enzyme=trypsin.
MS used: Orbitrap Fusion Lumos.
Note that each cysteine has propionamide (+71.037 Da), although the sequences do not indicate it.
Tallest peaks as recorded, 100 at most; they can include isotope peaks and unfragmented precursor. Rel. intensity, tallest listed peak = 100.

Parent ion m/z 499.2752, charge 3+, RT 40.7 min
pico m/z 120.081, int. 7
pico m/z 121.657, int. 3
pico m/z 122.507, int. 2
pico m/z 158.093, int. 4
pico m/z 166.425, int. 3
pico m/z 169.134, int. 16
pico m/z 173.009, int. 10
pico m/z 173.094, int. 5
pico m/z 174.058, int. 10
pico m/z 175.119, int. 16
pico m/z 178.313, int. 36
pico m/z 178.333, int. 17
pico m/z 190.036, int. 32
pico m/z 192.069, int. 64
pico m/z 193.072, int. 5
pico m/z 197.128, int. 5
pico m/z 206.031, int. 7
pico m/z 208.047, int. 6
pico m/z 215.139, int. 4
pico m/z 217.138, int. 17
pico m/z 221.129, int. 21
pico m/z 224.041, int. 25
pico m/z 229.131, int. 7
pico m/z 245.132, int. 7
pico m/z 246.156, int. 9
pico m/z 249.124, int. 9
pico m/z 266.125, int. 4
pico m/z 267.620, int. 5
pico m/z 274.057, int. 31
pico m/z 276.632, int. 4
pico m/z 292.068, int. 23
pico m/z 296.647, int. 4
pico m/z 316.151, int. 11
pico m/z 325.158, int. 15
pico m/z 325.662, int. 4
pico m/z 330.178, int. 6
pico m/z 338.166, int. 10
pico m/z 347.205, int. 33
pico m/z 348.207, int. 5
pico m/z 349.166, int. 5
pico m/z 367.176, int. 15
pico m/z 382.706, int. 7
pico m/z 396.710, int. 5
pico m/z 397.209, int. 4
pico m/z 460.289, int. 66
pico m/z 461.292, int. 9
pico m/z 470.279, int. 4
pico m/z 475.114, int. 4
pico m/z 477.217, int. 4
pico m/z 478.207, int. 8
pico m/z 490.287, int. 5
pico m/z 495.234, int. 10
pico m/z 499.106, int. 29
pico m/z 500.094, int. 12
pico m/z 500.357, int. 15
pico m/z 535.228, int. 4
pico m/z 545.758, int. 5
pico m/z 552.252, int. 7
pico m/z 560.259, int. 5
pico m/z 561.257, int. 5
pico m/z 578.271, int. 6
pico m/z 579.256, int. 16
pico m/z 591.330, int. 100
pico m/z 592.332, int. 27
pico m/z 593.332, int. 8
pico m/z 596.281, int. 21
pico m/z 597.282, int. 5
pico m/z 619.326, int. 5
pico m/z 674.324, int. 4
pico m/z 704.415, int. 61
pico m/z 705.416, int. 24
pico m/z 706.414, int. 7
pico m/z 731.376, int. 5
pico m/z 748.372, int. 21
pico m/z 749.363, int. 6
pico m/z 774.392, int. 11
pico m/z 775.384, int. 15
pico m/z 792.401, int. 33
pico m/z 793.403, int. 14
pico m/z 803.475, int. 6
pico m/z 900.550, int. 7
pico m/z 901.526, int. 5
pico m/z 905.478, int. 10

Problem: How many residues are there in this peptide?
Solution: Residue count: 13.

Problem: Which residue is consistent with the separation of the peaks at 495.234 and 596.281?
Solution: Observed difference: 101.047. Matching residue: threonine (T). Residue mass: 101.048.

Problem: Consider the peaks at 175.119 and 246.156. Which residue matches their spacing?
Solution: The spacing of 71.037 matches alanine (A), whose residue mass is 71.037.

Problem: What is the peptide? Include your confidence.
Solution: QTHQTPVIMLTAR
Estimated probability: 99%

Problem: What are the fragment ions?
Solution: 591.330: y5, 460.289: y4, 704.415: y6, 792.401: b7, 347.205: y3, 592.332: y5 iso1, 705.416: y6 iso1, 596.281: b5, 217.138: IM-CO internal, 169.134: PV-CO internal, 579.256: b5-NH3, 175.119: y1, 367.176: b3, 775.384: b7-NH3, 793.403: b7 iso1, 774.392: b7-H2O, 495.234: b4, 338.166: b6-H2O^2+, 905.478: b8, 246.156: y2, 461.292: y4 iso1, 478.207: b4-NH3, 593.332: y5 iso2, 245.132: IM internal, 900.550: y8, 229.131: y2-NH3, 706.414: y6 iso2, 330.178: y3-NH3, 578.271: b5-H2O, 803.475: y7, 348.207: y3 iso1, 396.710: b7^2+, 197.128: PV internal, 173.094: TA internal, 597.282: b5 iso1, 349.166: b3-H2O, 397.209: b7^2+ iso1, 158.093: y1-NH3, 477.217: b4-H2O, 215.139: LT internal, 266.125: HQ internal

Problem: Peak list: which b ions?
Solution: b3, b4, b5, b7 and b8.

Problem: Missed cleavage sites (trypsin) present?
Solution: Missed sites: 0.